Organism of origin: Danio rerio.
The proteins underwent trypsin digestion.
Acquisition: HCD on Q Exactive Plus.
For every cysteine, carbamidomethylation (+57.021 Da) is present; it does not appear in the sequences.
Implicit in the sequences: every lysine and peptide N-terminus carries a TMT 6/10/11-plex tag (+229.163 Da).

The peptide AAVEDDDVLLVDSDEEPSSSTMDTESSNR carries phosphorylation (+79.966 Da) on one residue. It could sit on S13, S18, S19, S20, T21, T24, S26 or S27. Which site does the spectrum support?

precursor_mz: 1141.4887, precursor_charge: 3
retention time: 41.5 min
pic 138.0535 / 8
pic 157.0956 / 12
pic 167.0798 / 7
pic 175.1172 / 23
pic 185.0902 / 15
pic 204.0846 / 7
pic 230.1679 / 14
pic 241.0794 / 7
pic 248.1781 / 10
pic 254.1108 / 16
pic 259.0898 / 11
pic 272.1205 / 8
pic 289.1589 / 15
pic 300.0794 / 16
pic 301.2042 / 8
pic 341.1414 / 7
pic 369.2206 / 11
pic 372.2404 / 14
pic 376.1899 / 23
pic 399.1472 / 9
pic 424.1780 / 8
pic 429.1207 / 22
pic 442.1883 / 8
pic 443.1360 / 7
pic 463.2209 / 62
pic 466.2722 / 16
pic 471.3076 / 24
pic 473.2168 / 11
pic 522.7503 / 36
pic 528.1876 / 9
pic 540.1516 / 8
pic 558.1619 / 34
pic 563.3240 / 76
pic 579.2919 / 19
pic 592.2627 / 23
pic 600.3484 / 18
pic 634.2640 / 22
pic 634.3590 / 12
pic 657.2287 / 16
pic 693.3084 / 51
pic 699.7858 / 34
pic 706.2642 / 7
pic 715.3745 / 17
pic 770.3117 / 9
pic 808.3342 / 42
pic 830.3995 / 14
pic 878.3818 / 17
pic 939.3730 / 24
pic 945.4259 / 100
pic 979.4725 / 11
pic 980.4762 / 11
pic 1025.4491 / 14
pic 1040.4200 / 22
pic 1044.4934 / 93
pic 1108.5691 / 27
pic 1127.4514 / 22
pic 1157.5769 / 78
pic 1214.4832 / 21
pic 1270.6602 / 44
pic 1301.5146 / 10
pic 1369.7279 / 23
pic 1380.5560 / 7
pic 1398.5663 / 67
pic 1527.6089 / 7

The modified site is S13, giving AAVEDDDVLLVDS[Phospho]DEEPSSSTMDTESSNR. Take y13^2 at 699.7858, y12 at 1301.5146 and y13 at 1398.5663: this evidence fits S13 and not S18. Ion evidence (y13^2 at 699.7858, y11 at 1214.4832 and y13 at 1398.5663) fits S13, not S19. Evidence: y13^2 at 699.7858, y10 at 1127.4514 and y13 at 1398.5663. Fits S13. Does not fit S20.

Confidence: 99%
Explained peaks:
b7	945.4259
b8	1044.4934
b9	1157.5769
y13	1398.5663
y4	463.2209
y6	693.3084
b10	1270.6602
y7	808.3342
y13^2	699.7858
b3	471.3076
y8	939.3730
b11	1369.7279
y5	592.2627
y3	376.1899
y1	175.1172
y9	1040.4200
y10	1127.4514
y11	1214.4832
b4	600.3484
b5	715.3745
internal-PSS-18	254.1108
internal-PS	185.0902
y2	289.1589
b6	830.3995
whole tag	230.1679
b2	372.2404
internal-PS-28	157.0956
internal-EE	259.0898
y12	1301.5146
internal-PSS	272.1205
b1	301.2042
internal-PS-18	167.0798
y14	1527.6089
internal-EE-18	241.0794
y13-18	1380.5560